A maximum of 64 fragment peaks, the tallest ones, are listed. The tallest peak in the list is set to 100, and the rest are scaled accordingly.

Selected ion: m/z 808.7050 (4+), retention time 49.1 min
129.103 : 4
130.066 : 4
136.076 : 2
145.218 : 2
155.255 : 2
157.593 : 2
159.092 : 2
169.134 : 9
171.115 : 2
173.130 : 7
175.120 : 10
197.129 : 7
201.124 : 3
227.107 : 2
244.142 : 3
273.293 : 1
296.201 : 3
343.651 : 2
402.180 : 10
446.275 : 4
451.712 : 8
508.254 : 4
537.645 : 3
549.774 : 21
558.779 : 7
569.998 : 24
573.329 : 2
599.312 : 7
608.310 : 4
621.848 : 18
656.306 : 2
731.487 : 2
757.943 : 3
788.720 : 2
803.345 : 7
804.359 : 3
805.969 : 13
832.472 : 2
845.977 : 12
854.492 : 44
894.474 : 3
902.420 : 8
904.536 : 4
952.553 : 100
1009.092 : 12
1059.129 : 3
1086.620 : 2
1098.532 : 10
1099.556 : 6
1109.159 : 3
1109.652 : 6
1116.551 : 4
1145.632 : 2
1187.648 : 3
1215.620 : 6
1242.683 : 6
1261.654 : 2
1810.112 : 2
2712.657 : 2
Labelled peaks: 952.55 -> y18++ | 854.49 -> y16++ | 570.00 -> y16+++ | 549.77 -> b9-H2O++ | 805.97 -> y15++ | 1009.09 -> y19++ | 845.98 -> y16-NH3++ | 1098.53 -> b9-H2O | 402.18 -> b6++ | 175.12 -> y1 | 169.13 -> int. PV-CO | 451.71 -> b7++ | 902.42 -> b7 | 173.13 -> int. TV-CO | 803.35 -> b6 | 197.13 -> int. PV | 599.31 -> b10-H2O++ | 558.78 -> b9++ | 1109.65 -> y21++ M+1 | 1215.62 -> b10 | 446.28 -> y4 | 1116.55 -> b9 | 608.31 -> b10++ | 508.25 -> b8++ | 1109.16 -> y21++ | 244.14 -> b2 | 201.12 -> int. TV | 537.65 -> y15+++ | 656.31 -> b5 | 1086.62 -> y10 | 227.11 -> b4-NH3++ | 171.12 -> int. GI | 159.09 -> Imm-W
Candidate sequences: {"SRPEWM[Oxidation]VLTVLPVPPVTARPSITLETGIR": 0.90}
Modified residues: oxidation on M6; Monoisotopic mass: 3230.7849 Da; Share of listed intensity explained: 81%; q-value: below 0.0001; Neutral mass: 3230.791 Da; Stretches of unproven order: S1-R2, P3-W5, P12-V13, P15-R19, P20-E25, T26-I28

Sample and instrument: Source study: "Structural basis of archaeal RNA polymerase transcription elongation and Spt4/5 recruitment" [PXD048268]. Sample from Pyrococcus furiosus. Structure-function study of archaeal RNA polymerase and Spt4/5 in Pyrococcus furiosus. Affinity purification-mass spectrometry compared His-tagged RNA polymerase (rpoD-tagged strain) pulldowns with a His-tag-only control strain to identify interacting proteins, four replicates each. Recorded for this sample: material: His-tag affinity eluate from cell lysate; genotype: His-tagged rpoD (RNA polymerase subunit D); treatment: pulldown bait: His-tagged RNA polymerase; time: 12 hours growth; medium: half-strength SME with yeast extract, peptone, pyruvate; setting: 95 °C, anaerobic. The proteins were cleaved with trypsin. Measured on Q Exactive HF.